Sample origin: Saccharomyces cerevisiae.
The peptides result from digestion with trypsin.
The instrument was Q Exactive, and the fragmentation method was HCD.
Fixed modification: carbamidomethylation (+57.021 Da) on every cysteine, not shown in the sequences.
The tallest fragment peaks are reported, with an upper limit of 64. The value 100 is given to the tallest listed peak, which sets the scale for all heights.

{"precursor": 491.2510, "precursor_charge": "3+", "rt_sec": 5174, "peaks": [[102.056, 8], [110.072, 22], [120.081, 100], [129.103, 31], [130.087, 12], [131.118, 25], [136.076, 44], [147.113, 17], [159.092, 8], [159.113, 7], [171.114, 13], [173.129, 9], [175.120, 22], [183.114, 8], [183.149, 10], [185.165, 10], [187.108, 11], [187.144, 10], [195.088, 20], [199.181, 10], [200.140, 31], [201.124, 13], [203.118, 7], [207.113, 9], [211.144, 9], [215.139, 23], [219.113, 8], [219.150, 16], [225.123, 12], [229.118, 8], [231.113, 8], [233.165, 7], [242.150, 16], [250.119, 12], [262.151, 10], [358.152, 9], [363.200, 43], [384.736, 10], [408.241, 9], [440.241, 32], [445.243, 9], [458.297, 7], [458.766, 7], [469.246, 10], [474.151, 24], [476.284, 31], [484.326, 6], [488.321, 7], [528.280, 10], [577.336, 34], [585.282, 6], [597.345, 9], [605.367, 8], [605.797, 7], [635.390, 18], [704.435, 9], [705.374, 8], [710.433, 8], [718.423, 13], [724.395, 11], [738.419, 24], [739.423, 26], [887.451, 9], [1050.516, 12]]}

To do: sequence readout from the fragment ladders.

The 3+ precursor at m/z 491.2510 corresponds to a neutral mass of 1470.731 Da.

Here is the y series, read from the C-terminus and starting from water plus a proton (19.018):
y1 175.120: +156.102 = R
y2 262.151: +87.031 = S
y3 363.200: +101.049 = T
y4 476.284: +113.084 = L/I
y5 577.336: +101.052 = T
y6 724.395: +147.059 = F
y7 887.451: +163.056 = Y
y8 1050.516: +163.065 = Y
Going from the last y ion to the whole peptide (MH+): 421.22 = a stretch that the mass alone does not identify

Result: <421.22>YYFTLTSR, incomplete where a mass is shown. Read L as L or I.

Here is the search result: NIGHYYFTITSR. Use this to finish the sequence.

421.22: NIGH, 421.207 by calculation
The whole peptide comes to 1470.726 Da, against 1470.731 measured.

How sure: firm
Fragment annotation:
| m/z | ion |
|---|---|
| 175.120 | y1 |
| 262.151 | y2 |
| 363.200 | y3 |
| 476.284 | y4 |
| 577.336 | y5 |
| 724.395 | y6 |
| 887.451 | y7 |
| 1050.516 | y8 |
| 585.282 | b5 |
| 605.797 | b10++ |
| 200.140 | a2 |
| 358.152 | int GHY |
| 110.072 | immonium H |
| 120.081 | immonium F |
| 136.076 | immonium Y |